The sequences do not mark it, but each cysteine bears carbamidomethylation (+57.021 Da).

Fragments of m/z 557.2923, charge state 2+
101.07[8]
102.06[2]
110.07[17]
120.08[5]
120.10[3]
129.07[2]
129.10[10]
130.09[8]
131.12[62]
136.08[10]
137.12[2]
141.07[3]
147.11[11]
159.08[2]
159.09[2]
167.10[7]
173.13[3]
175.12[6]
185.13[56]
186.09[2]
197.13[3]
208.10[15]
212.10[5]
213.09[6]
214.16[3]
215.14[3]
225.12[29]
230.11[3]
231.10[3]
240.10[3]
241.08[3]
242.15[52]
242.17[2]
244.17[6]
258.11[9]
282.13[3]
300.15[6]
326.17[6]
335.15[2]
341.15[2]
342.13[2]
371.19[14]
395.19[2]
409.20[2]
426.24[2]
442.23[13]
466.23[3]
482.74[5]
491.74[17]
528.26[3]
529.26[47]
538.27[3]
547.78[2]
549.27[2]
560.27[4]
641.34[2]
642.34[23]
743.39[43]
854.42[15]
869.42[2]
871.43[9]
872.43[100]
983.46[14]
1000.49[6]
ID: LQETLSAADR[Label:13C(6)15N(4)]
Conf.: 99%
Explained intensity: 68%; Protein: DNA-dependent protein kinase catalytic subunit (PRKDC, P78527); Species: Homo sapiens; Measured neutral mass: 1112.570 Da
Annotated peaks: 872.43: y8 | 185.13: y1 | 242.15: b2 | 529.26: y5 | 743.39: b7 | 225.12: b2-NH3 | 642.34: y6 | 491.74: y9-H2O^2 | 854.42: y8-H2O | 371.19: b3 | 983.46: y9-NH3 | 442.23: y4 | 258.11: internal-QE | 101.07: immonium Q | 213.09: internal-ET-H2O | 300.15: y2 | 1000.49: y9 | 212.10: internal-SAA-H2O | 230.11: internal-SAA | 214.16: a2 | 197.13: internal-TL-H2O | 231.10: internal-ET | 141.07: internal-SA-H2O | 240.10: internal-QE-H2O | 215.14: internal-TL | 159.08: internal-SA | 102.06: immonium E

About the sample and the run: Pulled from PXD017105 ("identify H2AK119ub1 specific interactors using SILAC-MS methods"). This sample is of Homo sapiens origin. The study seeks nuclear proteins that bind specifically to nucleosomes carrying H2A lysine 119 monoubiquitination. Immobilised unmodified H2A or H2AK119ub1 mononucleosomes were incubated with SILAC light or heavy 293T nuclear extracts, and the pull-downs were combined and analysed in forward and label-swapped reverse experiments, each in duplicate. The sample: strain: HEK293T; material: nuclear extract pull-down; extract: mononucleosome pull-down, in-gel digest; bait: H2AK119ub1 mononucleosome and unmodified H2A mononucleosome mixed. Digestion: trypsin. Instrument: Q Exactive, HCD.